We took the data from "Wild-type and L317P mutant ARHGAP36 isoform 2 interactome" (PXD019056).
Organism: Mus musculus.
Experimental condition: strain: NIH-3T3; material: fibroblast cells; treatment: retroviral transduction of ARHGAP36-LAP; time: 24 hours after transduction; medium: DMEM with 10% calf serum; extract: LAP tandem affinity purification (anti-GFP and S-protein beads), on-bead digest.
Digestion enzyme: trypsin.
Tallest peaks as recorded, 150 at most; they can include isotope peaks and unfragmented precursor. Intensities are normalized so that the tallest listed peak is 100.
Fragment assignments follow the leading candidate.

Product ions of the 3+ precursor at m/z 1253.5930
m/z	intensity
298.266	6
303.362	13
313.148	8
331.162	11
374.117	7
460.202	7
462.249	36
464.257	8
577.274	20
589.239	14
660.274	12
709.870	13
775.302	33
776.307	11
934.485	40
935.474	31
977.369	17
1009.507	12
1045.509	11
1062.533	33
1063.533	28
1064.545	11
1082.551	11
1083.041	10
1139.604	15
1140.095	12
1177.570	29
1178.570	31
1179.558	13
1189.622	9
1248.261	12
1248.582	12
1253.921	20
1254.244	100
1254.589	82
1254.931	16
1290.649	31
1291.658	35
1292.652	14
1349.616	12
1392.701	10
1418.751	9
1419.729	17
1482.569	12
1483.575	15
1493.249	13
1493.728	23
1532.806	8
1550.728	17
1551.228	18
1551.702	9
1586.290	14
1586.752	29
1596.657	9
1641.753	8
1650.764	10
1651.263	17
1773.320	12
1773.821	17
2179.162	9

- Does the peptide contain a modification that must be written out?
  Yes. On the peptide: propionamide on C29.

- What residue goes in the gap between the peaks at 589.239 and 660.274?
  The match is alanine (A): gap 71.035, residue mass 71.037.

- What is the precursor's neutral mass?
  The value is 3757.757 Da, the product of (m/z − 1.00728) and 3.

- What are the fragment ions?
  462.249 is y3 | 577.274 is y4 | 934.485 is y7 | 1062.533 is y8 | 1177.570 is y9 | 1290.649 is y10 | 1418.751 is y11 | 709.870 is y11²⁺ | 1082.551 is y17²⁺ | 331.162 is b3 | 460.202 is b4 | 589.239 is b5 | 660.274 is b6 | 775.302 is b7 | 977.369 is b9 | 1482.569 is b13 | 1045.509 is y8-NH3 | 1641.753 is y27-NH3²⁺ | 313.148 is b3-H2O | 374.117 is int DEE | 776.307 is b7+i | 1063.533 is y8+i | 1064.545 is y8+2i | 1178.570 is y9+i | 1291.658 is y10+i | 1292.652 is y10+2i | 1483.575 is b13+i

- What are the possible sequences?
  - SKDEEADSDNYEVLFNLEELKLDQPFIDC(pam)IR (confident, 99%)

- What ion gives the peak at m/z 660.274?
  What appears at m/z 660.274 is b6, namely the first 6 residues (SKDEEA), charge 1+.

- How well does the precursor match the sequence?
  With a calculated m/z of 1253.5962, the error comes to -2.6 ppm.

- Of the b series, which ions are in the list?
  b3, b4, b5, b6, b7, b9 and b13.